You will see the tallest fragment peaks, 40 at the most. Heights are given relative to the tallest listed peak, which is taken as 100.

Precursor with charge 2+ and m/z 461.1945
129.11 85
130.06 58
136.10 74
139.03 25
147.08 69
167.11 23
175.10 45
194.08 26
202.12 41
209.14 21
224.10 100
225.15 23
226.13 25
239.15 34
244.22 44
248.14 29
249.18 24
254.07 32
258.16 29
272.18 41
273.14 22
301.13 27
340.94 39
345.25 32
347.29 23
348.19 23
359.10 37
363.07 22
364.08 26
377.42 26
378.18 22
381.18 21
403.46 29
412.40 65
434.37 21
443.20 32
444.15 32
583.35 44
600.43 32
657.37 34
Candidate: S[Phospho]PGQGNGPK
Match confidence: 99%
Other possibilities: none in contention
Modifications: phosphorylation on S1
Monoisotopic mass: 920.3753 Da
Intensity explained: 35%
Bonds covered: 5 of 8
Protein match: NAC-alpha domain-containing protein 1 (Nacad, Q5SWP3)
Observed mass: 920.374 Da
Order taken from the database: S1-P2, Q4-N6
Matched peaks:
129.11 85 y(1)-H2O
130.06 58 n/a
136.10 74 n/a
139.03 25 n/a
147.08 69 y(1)
167.11 23 b(2)-H3PO4
175.10 45 n/a
194.08 26 n/a
202.12 41 n/a
209.14 21 n/a
224.10 100 b(3)-H3PO4
225.15 23 n/a
226.13 25 y(2)-H2O
239.15 34 n/a
244.22 44 y(2)
248.14 29 n/a
249.18 24 n/a
254.07 32 n/a
258.16 29 n/a
272.18 41 n/a
273.14 22 n/a
301.13 27 y(3)
340.94 39 n/a
345.25 32 n/a
347.29 23 n/a
348.19 23 n/a
359.10 37 n/a
363.07 22 n/a
364.08 26 n/a
377.42 26 n/a
378.18 22 n/a
381.18 21 n/a
403.46 29 n/a
412.40 65 precursor-H3PO4++
434.37 21 n/a
443.20 32 n/a
444.15 32 n/a
583.35 44 n/a
600.43 32 y(6)
657.37 34 y(7)

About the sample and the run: The analysed material came from Mus musculus. The instrument was Orbitrap Fusion Lumos. Fragment m/z values are accurate only to about 0.5.